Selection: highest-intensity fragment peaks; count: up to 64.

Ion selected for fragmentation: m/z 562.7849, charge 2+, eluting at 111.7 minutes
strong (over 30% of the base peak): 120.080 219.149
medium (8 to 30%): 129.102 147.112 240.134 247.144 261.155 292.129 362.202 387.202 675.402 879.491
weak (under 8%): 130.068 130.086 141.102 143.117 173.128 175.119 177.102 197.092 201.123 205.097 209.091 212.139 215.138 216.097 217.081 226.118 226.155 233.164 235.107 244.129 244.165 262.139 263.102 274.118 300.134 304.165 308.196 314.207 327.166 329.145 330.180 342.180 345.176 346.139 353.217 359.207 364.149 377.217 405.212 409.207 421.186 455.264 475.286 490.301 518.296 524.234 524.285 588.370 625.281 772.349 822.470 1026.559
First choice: [Delta:H(2)C(2)]-VNLFTDFDK (90%)
Mods: an acetaldehyde adduct on the N-terminus
Theoretical neutral mass: 1123.5550 Da
Mass error: +0.2 ppm
Bonds covered: 7 of 8
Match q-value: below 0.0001
Protein: Eukaryotic translation initiation factor 3 subunit B (EIF3B, P55884)
Residues: 263-271
Organism: Homo sapiens
Order not fixed by the main ion series: V1-N2
Assignments:
imm F	120.080
y1-18	129.102
y1-17	130.086
y1	147.112
a2	212.139
b2	240.134
y2-18	244.129
y2	262.139
internal-FTD-18	346.139
b3	353.217
internal-FTD	364.149
y3	409.207
y4	524.234
y5	625.281
y6	772.349

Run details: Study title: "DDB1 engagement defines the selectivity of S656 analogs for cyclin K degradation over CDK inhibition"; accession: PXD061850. Sample origin: Homo sapiens. Recorded for this sample: strain: OCI-AML5; material: cells. The peptides result from digestion with trypsin. The fragmentation method was HCD, and the measurements were made on Q Exactive HF.